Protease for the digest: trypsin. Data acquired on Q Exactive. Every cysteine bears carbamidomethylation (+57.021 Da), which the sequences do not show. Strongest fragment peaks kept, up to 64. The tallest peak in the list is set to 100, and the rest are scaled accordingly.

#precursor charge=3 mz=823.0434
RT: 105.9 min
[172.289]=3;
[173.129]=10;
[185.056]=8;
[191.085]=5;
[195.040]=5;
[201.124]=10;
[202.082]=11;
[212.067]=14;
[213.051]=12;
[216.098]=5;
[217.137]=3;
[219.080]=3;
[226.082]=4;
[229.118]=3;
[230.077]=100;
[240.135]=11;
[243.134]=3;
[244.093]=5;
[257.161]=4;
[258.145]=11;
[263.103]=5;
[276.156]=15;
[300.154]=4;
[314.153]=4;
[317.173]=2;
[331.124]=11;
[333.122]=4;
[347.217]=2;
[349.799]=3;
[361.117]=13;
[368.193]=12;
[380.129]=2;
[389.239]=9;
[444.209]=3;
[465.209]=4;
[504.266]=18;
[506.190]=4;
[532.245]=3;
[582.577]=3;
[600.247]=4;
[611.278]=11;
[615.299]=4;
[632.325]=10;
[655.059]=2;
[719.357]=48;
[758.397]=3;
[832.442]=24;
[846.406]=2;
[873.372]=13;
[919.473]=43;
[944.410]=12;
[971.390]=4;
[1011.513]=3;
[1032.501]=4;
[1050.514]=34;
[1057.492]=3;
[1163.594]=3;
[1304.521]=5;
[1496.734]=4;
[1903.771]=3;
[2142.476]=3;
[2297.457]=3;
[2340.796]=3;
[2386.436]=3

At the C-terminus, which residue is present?
Lysine, i.e. K.

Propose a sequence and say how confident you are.
DNMPAAQNEFDAIMSISQDIEK
Conf.: 99%

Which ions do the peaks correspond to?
{"173.129": "internal-SI-CO", "191.085": "internal-MS-CO", "201.124": "internal-SI", "202.082": "a2", "212.067": "b2-H2O", "213.051": "b2-NH3", "216.098": "internal-SQ", "219.080": "internal-MS", "226.082": "internal-NE-H2O", "229.118": "internal-DI", "230.077": "b2", "240.135": "internal-PAA", "243.134": "internal-IE", "244.093": "internal-NE", "258.145": "y2-H2O", "263.103": "internal-FD", "276.156": "y2", "300.154": "internal-DAI", "331.124": "internal-SQD", "333.122": "a3", "361.117": "b3", "368.193": "internal-PAAQ", "389.239": "y3", "444.209": "internal-ISQD", "504.266": "y4", "506.190": "internal-NEFD", "600.247": "b6", "611.278": "internal-PAAQNE", "615.299": "y5-NH3", "632.325": "y5", "719.357": "y6", "832.442": "y7", "919.473": "y8", "971.390": "b9", "1032.501": "y9-H2O", "1050.514": "y9", "1163.594": "y10", "1304.521": "b12", "1496.734": "y13"}

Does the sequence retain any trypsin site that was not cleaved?
Count: 0.